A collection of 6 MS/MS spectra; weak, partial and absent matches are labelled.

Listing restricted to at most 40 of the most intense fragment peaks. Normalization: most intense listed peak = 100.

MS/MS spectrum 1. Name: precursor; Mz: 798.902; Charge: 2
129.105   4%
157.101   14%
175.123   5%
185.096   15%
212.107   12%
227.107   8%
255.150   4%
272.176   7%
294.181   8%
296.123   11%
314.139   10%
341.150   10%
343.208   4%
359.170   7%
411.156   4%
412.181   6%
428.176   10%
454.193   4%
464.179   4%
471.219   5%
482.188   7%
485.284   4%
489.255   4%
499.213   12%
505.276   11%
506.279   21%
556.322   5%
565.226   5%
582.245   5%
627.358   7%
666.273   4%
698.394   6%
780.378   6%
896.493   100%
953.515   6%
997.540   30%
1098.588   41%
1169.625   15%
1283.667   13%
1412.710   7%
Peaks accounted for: 296.123: b3-18, 343.208: y3, 412.181: PENA internal, 428.176: b4, 471.219: a5, 482.188: b5-17, 485.284: y5, 499.213: b5, 556.322: y6, 582.245: b6-18, 627.358: y7, 698.394: y8, 896.493: y10, 997.540: y11, 1098.588: y12, 1169.625: y13, 1283.667: y14, 1412.710: y15
Candidates, best first: {"SPENATTPTAAAAAAPR": "almost certain, 99%"}
Calculated mass: 1595.7903 Da | Intensity explained: 62% | Specificity: one end was not made by the enzyme

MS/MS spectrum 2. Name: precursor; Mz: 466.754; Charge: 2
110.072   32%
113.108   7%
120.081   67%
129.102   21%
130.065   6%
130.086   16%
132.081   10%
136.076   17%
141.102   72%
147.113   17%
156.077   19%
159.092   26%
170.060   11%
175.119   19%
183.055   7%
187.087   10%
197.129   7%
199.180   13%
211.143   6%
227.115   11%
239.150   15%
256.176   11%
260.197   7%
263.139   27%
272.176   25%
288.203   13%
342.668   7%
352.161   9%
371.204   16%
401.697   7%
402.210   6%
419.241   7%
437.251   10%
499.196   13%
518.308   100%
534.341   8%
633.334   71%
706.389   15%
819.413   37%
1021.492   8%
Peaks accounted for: 120.081: F immonium, 159.092: W immonium, 256.176: VR internal, 263.139: y2, 272.176: a2, 371.204: DVR internal, 401.697: y6-17^2+, 402.210: y3-17, 419.241: y3, 518.308: y4, 633.334: y5, 819.413: y6
Candidates, best first: {"IWDVRPF": "almost certain, 99%"}
Calculated mass: 931.4916 Da | Intensity explained: 50% | Specificity: one end was not made by the enzyme

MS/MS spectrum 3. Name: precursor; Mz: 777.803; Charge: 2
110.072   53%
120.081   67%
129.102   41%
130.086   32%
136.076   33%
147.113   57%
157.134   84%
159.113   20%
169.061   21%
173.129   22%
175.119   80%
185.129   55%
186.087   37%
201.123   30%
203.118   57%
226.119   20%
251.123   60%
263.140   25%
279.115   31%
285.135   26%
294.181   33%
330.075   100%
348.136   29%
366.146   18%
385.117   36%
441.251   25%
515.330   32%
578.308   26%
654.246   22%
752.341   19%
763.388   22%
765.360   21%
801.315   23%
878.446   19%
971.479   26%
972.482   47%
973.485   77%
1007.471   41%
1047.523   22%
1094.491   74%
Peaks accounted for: 110.072: H immonium, 120.081: F immonium, 129.102: y1-18, 130.086: y1-17, 147.113: y1, 294.181: y2, 330.075: b3, 441.251: y3, 578.308: y4, 763.388: y6, 1094.491: y9
Candidates, best first: {"C(pyrocam)DAMSDENAHFFK": "more likely than not, 70%", "none of these": "less likely, 30%"}

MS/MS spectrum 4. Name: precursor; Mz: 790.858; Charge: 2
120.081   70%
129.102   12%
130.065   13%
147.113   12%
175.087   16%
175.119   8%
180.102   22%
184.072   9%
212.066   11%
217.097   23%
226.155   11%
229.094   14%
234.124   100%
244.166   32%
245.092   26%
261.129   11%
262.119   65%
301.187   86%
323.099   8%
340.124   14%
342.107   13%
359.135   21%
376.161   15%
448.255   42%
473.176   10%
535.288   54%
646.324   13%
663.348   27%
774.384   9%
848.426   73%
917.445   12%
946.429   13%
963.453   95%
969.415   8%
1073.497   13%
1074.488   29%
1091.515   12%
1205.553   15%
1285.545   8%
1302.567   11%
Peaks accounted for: 120.081: F immonium, 129.102: y1-18, 147.113: y1, 226.155: y2-18, 229.094: NN internal, 234.124: a2, 244.166: y2, 245.092: b2-17, 262.119: b2, 301.187: y3, 359.135: b3-17, 376.161: b3, 448.255: y4, 473.176: b4-17, 535.288: y5, 646.324: y6-17, 663.348: y6, 774.384: y7-17, 848.426: y8, 946.429: y9-17, 963.453: y9, 1073.497: y10-18, 1074.488: y10-17, 1091.515: y10, 1205.553: y11, 1302.567: y12-17
Candidates, best first: {"NFNNQN(deam)GQQSFGPK": "almost certain, 99%"}
Calculated mass: 1579.7015 Da | Intensity explained: 83% | Protein: RNA helicase (LOC118273842, A0A9R0ENI8) | Taxon: Spodoptera frugiperda

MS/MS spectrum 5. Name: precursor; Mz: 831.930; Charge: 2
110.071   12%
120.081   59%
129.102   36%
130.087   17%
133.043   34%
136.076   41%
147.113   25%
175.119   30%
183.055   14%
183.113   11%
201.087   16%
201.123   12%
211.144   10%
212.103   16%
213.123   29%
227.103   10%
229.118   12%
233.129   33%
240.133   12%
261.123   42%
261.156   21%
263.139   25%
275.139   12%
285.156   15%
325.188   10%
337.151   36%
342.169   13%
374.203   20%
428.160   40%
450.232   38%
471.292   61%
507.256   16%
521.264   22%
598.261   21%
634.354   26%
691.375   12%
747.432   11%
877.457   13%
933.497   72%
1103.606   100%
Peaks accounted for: 129.102: y1-18, 130.087: y1-17, 136.076: Y immonium, 147.113: y1, 213.123: b2, 325.188: PNL internal, 342.169: b3, 471.292: y4, 634.354: y5, 691.375: y6, 877.457: y7
Candidates, best first: {"(fo)-IAEPYIAWGYPNLK": "highly likely, 85%", "none of these": "less likely, 15%"}
Calculated mass: 1661.8453 Da | Intensity explained: 27%

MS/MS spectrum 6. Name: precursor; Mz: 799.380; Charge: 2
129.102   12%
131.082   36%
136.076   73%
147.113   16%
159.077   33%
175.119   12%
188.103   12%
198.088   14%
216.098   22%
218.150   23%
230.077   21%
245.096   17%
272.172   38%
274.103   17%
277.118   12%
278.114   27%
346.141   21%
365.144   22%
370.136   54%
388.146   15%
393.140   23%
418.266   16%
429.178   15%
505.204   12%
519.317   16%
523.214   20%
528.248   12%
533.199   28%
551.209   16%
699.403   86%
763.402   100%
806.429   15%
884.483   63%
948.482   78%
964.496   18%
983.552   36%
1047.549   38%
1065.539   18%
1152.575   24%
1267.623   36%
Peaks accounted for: 129.102: y1-18, 131.082: a2, 136.076: Y immonium, 147.113: y1, 159.077: b2, 218.150: y2, 230.077: DGG internal, 245.096: PM(ox) internal, 274.103: b3, 278.114: GGY internal, 346.141: PM(ox)T internal, 370.136: b5-18, 388.146: b5, 393.140: DGGY internal, 418.266: y4, 519.317: y5, 523.214: a6, 533.199: b6-18, 551.209: b6, 699.403: y7-64, 763.402: y7, 884.483: y9-64, 948.482: y9, 983.552: y10-64, 1047.549: y10
Candidates, best first: {"SADGGYVGQPM(ox)TTVAK": "highly likely, 95%", "SADGGYVGQP(ox)MTTVAK": "less likely, 5%"}
Calculated mass: 1596.7454 Da | Intensity explained: 76% | Specificity: one end was not made by the enzyme

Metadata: Species listed for the study: Spodoptera frugiperda and Trichoplusia ni. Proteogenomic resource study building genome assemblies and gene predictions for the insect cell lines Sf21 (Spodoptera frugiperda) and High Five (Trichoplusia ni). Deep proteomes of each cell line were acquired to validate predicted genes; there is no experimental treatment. Digestion protease: trypsin. These are deconvoluted peaks, so an ion of higher charge, the precursor included, can appear at its 1+ m/z.